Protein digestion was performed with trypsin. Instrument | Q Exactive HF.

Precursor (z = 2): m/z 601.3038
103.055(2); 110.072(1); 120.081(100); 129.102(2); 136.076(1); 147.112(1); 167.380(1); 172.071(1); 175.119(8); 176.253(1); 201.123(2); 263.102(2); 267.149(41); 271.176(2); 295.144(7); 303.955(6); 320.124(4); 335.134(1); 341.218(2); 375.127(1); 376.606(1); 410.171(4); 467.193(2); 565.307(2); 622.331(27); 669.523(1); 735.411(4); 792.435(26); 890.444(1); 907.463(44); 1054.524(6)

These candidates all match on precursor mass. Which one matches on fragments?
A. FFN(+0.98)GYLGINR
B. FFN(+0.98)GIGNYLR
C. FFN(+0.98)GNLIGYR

The answer is B, FFN(+0.98)GIGNYLR.

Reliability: near certain, 99%
Fragment annotation:
  120.081 imm(F)
  136.076 imm(Y)
  172.071 int(GN)
  175.119 y1
  263.102 int(FN(+0.98))
  267.149 a2
  271.176 y2-NH3
  295.144 b2
  320.124 int(FN(+0.98)G)
  335.134 int(GNY)
  410.171 b3
  467.193 b4
  565.307 y4
  622.331 y5
  735.411 y6
  792.435 y7
  890.444 y8-NH3
  907.463 y8
  1054.524 y9